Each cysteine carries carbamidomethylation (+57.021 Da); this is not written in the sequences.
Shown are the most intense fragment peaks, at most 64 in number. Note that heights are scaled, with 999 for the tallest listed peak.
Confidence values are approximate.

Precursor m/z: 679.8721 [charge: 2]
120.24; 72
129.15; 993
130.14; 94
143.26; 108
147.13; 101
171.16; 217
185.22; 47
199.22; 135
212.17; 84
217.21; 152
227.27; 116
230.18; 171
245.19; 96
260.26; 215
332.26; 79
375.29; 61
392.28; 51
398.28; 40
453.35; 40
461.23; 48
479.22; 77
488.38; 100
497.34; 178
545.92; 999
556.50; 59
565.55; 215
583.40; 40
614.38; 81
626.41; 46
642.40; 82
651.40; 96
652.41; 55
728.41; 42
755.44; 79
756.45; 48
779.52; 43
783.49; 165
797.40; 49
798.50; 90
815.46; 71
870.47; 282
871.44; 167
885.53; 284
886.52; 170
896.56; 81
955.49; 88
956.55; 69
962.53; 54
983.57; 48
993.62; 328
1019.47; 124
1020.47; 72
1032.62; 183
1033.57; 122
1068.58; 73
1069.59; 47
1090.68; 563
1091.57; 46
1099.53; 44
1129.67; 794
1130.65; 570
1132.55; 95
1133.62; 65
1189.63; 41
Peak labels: 120.24 (F immonium); 129.15 (y1-H2O); 147.13 (y1); 212.17 (b2-H2O); 230.18 (b2); 260.26 (y2); 375.29 (y3); 488.38 (y4); 565.55 (y9^2); 651.40 (y5); 798.50 (y6); 885.53 (y7); 886.52 (y7 iso1); 1032.62 (y8); 1033.57 (y8 iso1); 1099.53 (b9); 1129.67 (y9); 1130.65 (y9 iso1)
Likeliest peptide: TKPFSFYLDIK
Match confidence: 99%
Modified residues: none; Chemical formula: C67H99N13O17; Precursor mass error: +1.1 ppm; Matched intensity: 44%; Backbone bonds with an ion: 9 of 10; Protein match: Alanine--glyoxylate aminotransferase (AGXT, P21549); Species: Homo sapiens; Measured neutral mass: 1357.730 Da

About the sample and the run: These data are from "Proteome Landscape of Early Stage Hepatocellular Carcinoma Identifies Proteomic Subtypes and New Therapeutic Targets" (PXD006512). Taxon: Homo sapiens. Proteolysis: trypsin. Spectra were recorded on Orbitrap Fusion using HCD fragmentation. Fragments were measured at unit resolution, so match them within 0.5 m/z.